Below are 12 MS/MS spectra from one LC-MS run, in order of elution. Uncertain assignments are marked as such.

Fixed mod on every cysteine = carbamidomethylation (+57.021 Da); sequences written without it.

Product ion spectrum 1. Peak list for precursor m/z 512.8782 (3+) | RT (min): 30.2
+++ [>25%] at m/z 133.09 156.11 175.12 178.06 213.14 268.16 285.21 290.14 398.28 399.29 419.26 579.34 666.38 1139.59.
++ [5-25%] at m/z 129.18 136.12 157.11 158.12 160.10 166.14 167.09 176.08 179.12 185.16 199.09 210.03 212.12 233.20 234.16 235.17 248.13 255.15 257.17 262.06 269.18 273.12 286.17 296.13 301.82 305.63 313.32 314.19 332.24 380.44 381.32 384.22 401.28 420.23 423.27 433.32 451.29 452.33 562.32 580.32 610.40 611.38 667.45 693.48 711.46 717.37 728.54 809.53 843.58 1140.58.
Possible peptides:
* IFHPDTCSCEDR - low
* LFHPDTCSCEDR - low
Peak identities, taking the likeliest candidate: [(398.28, "b3"), (175.12, "y1"), (579.34, "y4"), (666.38, "y5"), (419.26, "y3"), (290.14, "y2"), (1139.59, "y9"), (399.29, "b3 isotope"), (580.32, "y4 isotope"), (610.40, "b5"), (1140.58, "y9 isotope"), (667.45, "y5 isotope"), (233.20, "a2"), (711.46, "b6"), (401.28, "y3-H2O"), (248.13, "b4++"), (420.23, "y3 isotope")]

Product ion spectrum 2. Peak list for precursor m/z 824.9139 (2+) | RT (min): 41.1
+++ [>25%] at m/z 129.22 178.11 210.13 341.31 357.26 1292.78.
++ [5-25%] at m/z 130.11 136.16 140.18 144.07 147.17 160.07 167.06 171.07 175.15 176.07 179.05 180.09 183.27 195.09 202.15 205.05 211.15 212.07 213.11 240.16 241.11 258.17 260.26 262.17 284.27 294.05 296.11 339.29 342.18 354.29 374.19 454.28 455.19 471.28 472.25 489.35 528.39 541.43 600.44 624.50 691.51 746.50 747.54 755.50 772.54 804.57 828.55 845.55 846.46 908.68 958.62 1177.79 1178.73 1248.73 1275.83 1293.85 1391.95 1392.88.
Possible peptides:
* KEVDSGNDIYGNPIK - very high
Peak identities: [(357.26, "y3 or b3"), (1292.78, "y12"), (129.22, "y1-H2O"), (240.16, "b2-H2O"), (1177.79, "y11"), (845.55, "b8"), (147.17, "y1"), (958.62, "b9"), (1293.85, "y12 isotope"), (339.29, "b3-H2O or y3-H2O"), (691.51, "y6"), (472.25, "b4"), (136.16, "immonium Y"), (471.28, "y4"), (1391.95, "y13"), (528.39, "y5"), (804.57, "y7"), (260.26, "y2"), (541.43, "b5-H2O"), (258.17, "b2"), (1392.88, "y13 isotope"), (455.19, "b4-NH3"), (846.46, "b8 isotope"), (828.55, "b8-NH3")]

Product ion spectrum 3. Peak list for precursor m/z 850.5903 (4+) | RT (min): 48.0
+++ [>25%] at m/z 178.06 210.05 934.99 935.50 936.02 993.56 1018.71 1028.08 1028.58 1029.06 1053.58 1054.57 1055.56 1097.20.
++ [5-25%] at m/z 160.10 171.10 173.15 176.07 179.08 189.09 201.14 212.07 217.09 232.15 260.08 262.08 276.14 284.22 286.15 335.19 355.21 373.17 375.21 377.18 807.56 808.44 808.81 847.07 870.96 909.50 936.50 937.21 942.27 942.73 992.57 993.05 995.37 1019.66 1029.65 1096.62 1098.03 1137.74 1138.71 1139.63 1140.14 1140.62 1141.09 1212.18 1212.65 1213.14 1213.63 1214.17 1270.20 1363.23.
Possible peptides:
* LSTDCVDADGSSHADGAEWTRDPCTACECR - high
Peak identities: [(1053.58, "y8"), (1054.57, "y8 isotope"), (1028.08, "y17++"), (934.99, "y15++"), (173.15, "a2"), (992.57, "y16++"), (201.14, "b2"), (1212.18, "y21++"), (284.22, "b3-H2O"), (1096.62, "y18++"), (335.19, "y2"), (1140.14, "y19++"), (995.37, "y26+++")]

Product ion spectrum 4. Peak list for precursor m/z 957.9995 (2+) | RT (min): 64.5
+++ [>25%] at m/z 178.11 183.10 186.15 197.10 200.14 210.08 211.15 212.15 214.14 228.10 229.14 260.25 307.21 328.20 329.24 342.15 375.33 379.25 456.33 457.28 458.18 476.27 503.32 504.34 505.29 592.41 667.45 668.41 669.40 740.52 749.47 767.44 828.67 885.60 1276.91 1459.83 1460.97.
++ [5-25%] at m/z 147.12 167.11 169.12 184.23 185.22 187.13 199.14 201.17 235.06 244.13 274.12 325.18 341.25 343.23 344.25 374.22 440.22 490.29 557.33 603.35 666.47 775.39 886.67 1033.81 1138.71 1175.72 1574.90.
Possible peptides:
* KVLDSFSNGVQHLDDLK - very high
Peak identities: [(456.33, "b4"), (211.15, "b2-NH3"), (375.33, "y3"), (200.14, "a2"), (260.25, "y2"), (740.52, "y6"), (1459.83, "y13"), (228.10, "b2"), (1460.97, "y13 isotope"), (828.67, "b15++"), (749.47, "a7"), (1138.71, "y10"), (490.29, "y4"), (1175.72, "b11"), (341.25, "b3"), (603.35, "y5"), (147.12, "y1"), (1574.90, "y14")]

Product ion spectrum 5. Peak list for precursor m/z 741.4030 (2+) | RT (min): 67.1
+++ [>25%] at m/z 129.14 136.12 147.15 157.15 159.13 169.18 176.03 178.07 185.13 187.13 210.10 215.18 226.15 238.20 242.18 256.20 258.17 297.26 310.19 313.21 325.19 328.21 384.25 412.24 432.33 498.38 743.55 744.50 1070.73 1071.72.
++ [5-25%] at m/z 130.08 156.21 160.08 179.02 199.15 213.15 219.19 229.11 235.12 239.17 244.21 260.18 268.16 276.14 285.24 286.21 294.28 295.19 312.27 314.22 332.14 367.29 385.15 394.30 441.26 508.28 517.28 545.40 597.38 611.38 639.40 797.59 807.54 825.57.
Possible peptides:
* SPAGVPTEPTIWVK - very high
Peak identities: [(313.21, "b4"), (1070.73, "y9"), (384.25, "a5"), (185.13, "b2"), (743.55, "y6"), (1071.72, "y9 isotope"), (412.24, "b5"), (157.15, "a2"), (238.20, "b3-H2O"), (159.13, "immonium W"), (129.14, "y1-H2O"), (432.33, "y3"), (256.20, "b3"), (147.15, "y1"), (744.50, "y6 isotope"), (285.24, "a4"), (394.30, "b5-H2O"), (545.40, "y4")]

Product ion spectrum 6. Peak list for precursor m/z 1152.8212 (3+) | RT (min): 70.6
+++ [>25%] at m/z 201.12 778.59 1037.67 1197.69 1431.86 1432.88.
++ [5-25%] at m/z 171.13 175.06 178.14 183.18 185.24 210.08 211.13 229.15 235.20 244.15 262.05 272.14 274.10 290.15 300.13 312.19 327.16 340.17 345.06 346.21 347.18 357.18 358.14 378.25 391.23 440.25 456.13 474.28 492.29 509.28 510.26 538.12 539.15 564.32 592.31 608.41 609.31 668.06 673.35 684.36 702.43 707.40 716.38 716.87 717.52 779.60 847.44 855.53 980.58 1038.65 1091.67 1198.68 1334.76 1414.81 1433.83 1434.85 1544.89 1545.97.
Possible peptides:
* EVECTTYSEICTM(+15.99)EYIPHCGSDGIVYGNR - high
Peak identities: [(1431.86, "y13"), (1432.88, "y13 isotope"), (778.59, "y7"), (1197.69, "y11"), (1037.67, "y10"), (1198.68, "y11 isotope"), (716.38, "y13++"), (229.15, "b2"), (608.41, "y5"), (779.60, "y7 isotope"), (509.28, "y4"), (1544.89, "y14"), (1038.65, "y10 isotope"), (346.21, "y3"), (702.43, "b6-H2O"), (1545.97, "y14 isotope"), (1334.76, "y12"), (980.58, "y9"), (1414.81, "y13-NH3"), (609.31, "y5 isotope"), (492.29, "y4-NH3"), (668.06, "y12++"), (855.53, "a7")]

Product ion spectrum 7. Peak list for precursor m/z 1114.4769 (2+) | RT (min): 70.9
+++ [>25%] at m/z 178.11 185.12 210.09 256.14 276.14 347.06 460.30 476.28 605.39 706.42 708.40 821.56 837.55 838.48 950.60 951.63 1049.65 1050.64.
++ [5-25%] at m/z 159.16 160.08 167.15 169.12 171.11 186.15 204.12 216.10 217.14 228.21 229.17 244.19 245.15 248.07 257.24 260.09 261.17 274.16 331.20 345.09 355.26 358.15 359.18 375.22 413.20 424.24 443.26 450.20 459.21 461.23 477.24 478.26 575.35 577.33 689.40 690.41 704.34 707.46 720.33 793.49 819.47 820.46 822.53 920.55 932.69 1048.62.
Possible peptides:
* DCALDEDTCVVIMTETNNK - very high
Peak identities: [(347.06, "b3"), (837.55, "y7"), (276.14, "b2"), (950.60, "y8"), (1049.65, "y9"), (706.42, "y6"), (476.28, "y4"), (605.39, "y5"), (838.48, "y7 isotope"), (1050.64, "y9 isotope"), (460.30, "b4"), (951.63, "y8 isotope"), (575.35, "b5"), (820.46, "y7-NH3"), (375.22, "y3"), (261.17, "y2"), (707.46, "y6 isotope"), (819.47, "y7-H2O or b7"), (920.55, "b8"), (704.34, "b6"), (689.40, "y6-NH3"), (244.19, "y2-NH3"), (248.07, "a2")]

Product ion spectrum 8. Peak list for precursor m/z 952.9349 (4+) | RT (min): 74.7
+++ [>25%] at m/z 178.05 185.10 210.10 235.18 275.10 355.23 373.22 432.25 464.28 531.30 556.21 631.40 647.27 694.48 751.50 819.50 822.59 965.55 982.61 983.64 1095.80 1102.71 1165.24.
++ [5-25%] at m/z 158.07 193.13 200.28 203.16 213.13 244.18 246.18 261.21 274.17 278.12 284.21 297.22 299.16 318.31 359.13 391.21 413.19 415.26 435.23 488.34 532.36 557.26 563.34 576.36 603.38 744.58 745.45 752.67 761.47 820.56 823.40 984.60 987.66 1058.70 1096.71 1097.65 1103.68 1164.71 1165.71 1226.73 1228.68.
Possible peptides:
* ETCNCLYNINAKPGEPHLIDQDMLCAGYVNGNK - high
Peak identities: [(982.61, "y9"), (822.59, "y8"), (751.50, "y7"), (432.25, "y4"), (531.30, "y5"), (983.64, "y9 isotope"), (1095.80, "y10"), (647.27, "b5-H2O"), (819.50, "y22+++"), (373.22, "b3-H2O"), (694.48, "y6"), (965.55, "y9-NH3 or y17-H2O++"), (318.31, "y3"), (744.58, "y20+++"), (203.16, "a2"), (823.40, "y8 isotope"), (261.21, "y2"), (1164.71, "y21++ or b30+++"), (752.67, "y7 isotope"), (415.26, "y4-NH3"), (213.13, "b2-H2O"), (391.21, "b3"), (1096.71, "y10 isotope"), (1226.73, "y11"), (1228.68, "y22++"), (532.36, "y5 isotope"), (488.34, "b4-NH3")]

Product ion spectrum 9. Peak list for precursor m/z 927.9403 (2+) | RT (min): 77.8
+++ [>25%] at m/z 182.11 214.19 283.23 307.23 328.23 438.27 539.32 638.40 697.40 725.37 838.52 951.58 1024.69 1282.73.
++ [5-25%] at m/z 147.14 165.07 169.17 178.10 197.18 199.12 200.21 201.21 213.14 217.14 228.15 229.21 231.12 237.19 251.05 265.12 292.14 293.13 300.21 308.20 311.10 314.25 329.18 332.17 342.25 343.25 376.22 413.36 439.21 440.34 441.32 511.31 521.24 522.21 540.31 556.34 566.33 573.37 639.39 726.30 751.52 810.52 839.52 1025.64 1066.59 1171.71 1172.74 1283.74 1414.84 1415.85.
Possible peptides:
* VNNLDQFGESIVTMCK - very high
Peak identities: [(539.32, "y4"), (307.23, "y2"), (214.19, "b2"), (838.52, "y7"), (328.23, "b3"), (638.40, "y5"), (1024.69, "y9"), (438.27, "y3"), (1171.71, "y10"), (540.31, "y4 isotope"), (1414.84, "y12"), (1025.64, "y9 isotope"), (197.18, "b2-NH3"), (839.52, "y7 isotope"), (639.39, "y5 isotope"), (1172.74, "y10 isotope"), (556.34, "b5"), (521.24, "y4-H2O"), (751.52, "y6"), (1415.85, "y12 isotope"), (300.21, "a3"), (147.14, "y1"), (413.36, "a4"), (441.32, "b4")]

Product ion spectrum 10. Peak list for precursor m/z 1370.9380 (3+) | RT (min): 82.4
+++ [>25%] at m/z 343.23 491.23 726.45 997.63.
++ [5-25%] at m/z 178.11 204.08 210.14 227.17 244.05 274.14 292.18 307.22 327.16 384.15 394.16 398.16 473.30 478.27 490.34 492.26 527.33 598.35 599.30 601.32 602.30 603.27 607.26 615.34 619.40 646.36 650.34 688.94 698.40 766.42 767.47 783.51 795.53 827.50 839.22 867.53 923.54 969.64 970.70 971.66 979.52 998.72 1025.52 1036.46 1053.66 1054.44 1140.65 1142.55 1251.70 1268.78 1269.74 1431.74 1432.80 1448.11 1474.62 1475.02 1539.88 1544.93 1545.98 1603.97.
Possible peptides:
* RADPSAQTGICM(+15.99)AVEGDNCVFDGVIYQSGETFQPSCK - very high
Peak identities: [(491.23, "y4"), (997.63, "b10"), (726.45, "b7"), (343.23, "b3"), (619.40, "y5"), (1053.66, "y9"), (492.26, "y4 isotope"), (969.64, "a10"), (473.30, "y4-H2O"), (210.14, "b2-H2O"), (601.32, "y5-H2O"), (307.22, "y2"), (1140.65, "y10"), (1431.74, "y12"), (998.72, "b10 isotope"), (1268.78, "y11"), (598.35, "b6"), (394.16, "y3"), (1269.74, "y11 isotope"), (1545.98, "y13 isotope"), (827.50, "b8"), (1544.93, "y13"), (527.33, "b5"), (979.52, "y8-NH3 or b10-H2O"), (1432.80, "y12 isotope"), (1025.52, "b19++"), (766.42, "y6"), (1603.97, "b15"), (1251.70, "y11-NH3"), (384.15, "y6++")]

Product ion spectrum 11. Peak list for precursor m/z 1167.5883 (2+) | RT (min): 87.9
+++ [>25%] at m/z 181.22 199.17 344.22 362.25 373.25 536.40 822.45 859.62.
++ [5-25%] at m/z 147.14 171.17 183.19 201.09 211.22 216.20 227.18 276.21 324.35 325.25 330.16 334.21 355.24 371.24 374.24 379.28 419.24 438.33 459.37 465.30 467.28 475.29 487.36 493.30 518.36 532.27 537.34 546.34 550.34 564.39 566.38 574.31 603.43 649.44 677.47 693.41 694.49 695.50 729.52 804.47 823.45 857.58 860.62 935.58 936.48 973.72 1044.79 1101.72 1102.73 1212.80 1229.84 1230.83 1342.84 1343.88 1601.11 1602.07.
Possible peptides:
* GIPTYMAEEIQGANPILYPEK - very high
Peak identities: [(373.25, "y3"), (536.40, "y4"), (859.62, "y7"), (1101.72, "y10"), (537.34, "y4 isotope"), (1102.73, "y10 isotope"), (1229.84, "y11"), (374.24, "y3 isotope"), (171.17, "b2"), (147.14, "y1"), (649.44, "y5"), (276.21, "y2"), (1212.80, "y11-NH3"), (973.72, "y8"), (1230.83, "y11 isotope"), (860.62, "y7 isotope"), (518.36, "y4-H2O"), (1342.84, "y12"), (1343.88, "y12 isotope"), (355.24, "y3-H2O"), (1044.79, "y9"), (532.27, "b5")]

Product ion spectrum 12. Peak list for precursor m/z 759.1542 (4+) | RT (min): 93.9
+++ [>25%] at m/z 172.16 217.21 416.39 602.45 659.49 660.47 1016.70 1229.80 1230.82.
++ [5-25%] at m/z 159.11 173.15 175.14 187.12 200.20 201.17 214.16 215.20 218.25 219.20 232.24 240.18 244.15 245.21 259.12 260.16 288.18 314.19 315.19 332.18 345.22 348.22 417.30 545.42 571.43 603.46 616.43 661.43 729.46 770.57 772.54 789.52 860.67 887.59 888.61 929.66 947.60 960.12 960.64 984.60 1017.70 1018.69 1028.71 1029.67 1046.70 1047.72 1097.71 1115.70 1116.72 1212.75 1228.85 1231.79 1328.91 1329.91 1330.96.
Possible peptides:
* MLSAEEKASVLSLFAKVNVEEVGGEALGR - very high
Peak identities: [(659.49, "y7"), (217.21, "a2"), (602.45, "y6"), (660.47, "y7 isotope"), (1229.80, "y12"), (416.39, "y4"), (1016.70, "y10"), (1230.82, "y12 isotope"), (1017.70, "y10 isotope"), (245.21, "b2"), (887.59, "y9"), (603.46, "y6 isotope"), (1328.91, "y13"), (947.60, "b9"), (232.24, "y2"), (1115.70, "y11"), (1329.91, "y13 isotope"), (1028.71, "b10-H2O"), (1046.70, "b10"), (545.42, "y5"), (345.22, "y3"), (175.14, "y1"), (888.61, "y9 isotope"), (1029.67, "b10-H2O isotope"), (789.52, "b7"), (1116.72, "y11 isotope"), (1212.75, "y12-NH3"), (772.54, "b7-NH3"), (860.67, "b8"), (1228.85, "b12-H2O"), (1097.71, "y11-H2O"), (1047.72, "b10 isotope"), (332.18, "b3"), (314.19, "b3-H2O"), (960.12, "b18++")]

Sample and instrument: The proteins were cleaved with trypsin. Note that fragmentation was by HCD. MS2 resolution: low (0.5 m/z tolerance).